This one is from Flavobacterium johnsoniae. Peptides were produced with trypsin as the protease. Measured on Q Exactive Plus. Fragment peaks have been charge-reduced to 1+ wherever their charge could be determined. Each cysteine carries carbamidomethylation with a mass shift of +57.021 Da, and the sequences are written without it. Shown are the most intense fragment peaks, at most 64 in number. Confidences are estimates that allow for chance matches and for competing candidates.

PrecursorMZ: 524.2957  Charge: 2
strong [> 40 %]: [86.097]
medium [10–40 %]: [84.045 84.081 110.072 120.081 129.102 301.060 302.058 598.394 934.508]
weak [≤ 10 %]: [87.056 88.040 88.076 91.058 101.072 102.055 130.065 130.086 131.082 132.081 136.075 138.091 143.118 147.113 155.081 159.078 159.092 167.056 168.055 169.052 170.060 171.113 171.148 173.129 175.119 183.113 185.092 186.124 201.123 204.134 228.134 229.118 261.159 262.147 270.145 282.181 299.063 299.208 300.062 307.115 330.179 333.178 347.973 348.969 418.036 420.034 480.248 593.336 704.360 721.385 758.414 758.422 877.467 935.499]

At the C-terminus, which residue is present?
It is lysine (K).

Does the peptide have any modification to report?
The answer is no.

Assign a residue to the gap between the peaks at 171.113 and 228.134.
The spacing comes out at 57.021. That corresponds to glycine (G), residue mass 57.021.

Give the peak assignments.
y1 at 147.113; y3 at 333.178; y4 at 480.248; y5 at 593.336; y6 at 721.385; y8 at 877.467; y9 at 934.508; b2 at 171.113; b3 at 228.134; y1-H2O at 129.102; y1-NH3 at 130.086; y6-NH3 at 704.360; a2 at 143.118; Q-NH3 immonium at 84.045; K-NH3 immonium at 84.081; L/I immonium at 86.097; D immonium at 88.040; Q immonium at 101.072; F immonium at 120.081

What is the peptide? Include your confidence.
LGGVQLFADK (near certain)

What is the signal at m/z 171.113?
m/z 171.113 is labelled b2, which refers to the first 2 residues (LG), charge 1+.

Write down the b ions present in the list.
b2 and b3.

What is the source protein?
Thioredoxin (BKM63_07180, A0A1J7CAB9), residues 273 to 282; number of other genes with the same peptide: 1.